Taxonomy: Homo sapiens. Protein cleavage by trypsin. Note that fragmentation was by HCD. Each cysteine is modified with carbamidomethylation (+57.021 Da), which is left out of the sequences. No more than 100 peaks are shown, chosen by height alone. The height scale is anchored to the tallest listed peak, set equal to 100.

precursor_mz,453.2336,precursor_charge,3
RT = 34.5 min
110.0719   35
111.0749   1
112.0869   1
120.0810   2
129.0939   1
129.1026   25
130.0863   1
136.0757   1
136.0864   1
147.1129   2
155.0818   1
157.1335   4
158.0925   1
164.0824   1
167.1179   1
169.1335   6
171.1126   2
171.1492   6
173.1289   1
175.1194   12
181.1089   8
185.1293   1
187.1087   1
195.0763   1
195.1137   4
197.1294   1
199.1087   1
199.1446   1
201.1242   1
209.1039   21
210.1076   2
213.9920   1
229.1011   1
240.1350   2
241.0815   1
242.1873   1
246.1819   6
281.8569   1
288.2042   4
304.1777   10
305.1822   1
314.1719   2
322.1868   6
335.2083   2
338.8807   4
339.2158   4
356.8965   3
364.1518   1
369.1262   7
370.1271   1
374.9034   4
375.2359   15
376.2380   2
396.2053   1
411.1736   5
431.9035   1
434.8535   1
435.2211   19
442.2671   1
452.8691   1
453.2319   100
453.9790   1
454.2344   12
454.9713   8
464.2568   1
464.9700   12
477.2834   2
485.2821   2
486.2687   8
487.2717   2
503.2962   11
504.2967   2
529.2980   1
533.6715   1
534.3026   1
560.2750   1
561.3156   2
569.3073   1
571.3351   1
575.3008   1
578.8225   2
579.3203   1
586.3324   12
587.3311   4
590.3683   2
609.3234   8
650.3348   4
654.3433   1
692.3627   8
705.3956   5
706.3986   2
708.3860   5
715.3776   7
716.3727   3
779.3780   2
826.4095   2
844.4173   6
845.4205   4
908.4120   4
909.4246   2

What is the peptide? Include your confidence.
HALKEEM[+15.9949]QSLR (99%)

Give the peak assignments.
| m/z | ion |
|---|---|
| 110.07 | immonium H |
| 111.07 | immonium H M+1 |
| 112.09 | immonium R-NH3 |
| 158.09 | y1-NH3+ |
| 175.12 | y1+ |
| 181.11 | a2+ |
| 209.10 | b2+ |
| 210.11 | b2+ M+1 |
| 288.20 | y2+ |
| 304.18 | b3-H2O+ |
| 305.18 | b3-H2O+ M+1 |
| 322.19 | b3+ |
| 375.24 | y3+ |
| 376.24 | y3+ M+1 |
| 431.90 | precursor-CH4SO+++ |
| 442.27 | int(ALKE) |
| 485.28 | y4-H2O+ |
| 486.27 | y4-NH3+ |
| 487.27 | y4-NH3+ M+1 |
| 503.30 | y4+ |
| 504.30 | y4+ M+1 |
| 561.32 | b5-H2O+ |
| 575.30 | y9++ |
| 586.33 | y5-CH4SO+ |
| 587.33 | y5-CH4SO+ M+1 |
| 650.33 | y5+ |
| 715.38 | y6-CH4SO+ |
| 779.38 | y6+ |
| 844.42 | y7-CH4SO+ |
| 845.42 | y7-CH4SO+ M+1 |
| 908.41 | y7+ |

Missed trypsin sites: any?
The number of missed sites is 1: after K4.

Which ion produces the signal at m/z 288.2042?
The annotation at m/z 288.2042 is y2+, which stands for the last 2 residues (LR), charge 1+.

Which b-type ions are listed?
b2 and b3.

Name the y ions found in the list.
y1, y2, y3, y4, y5, y6, y7 and y9.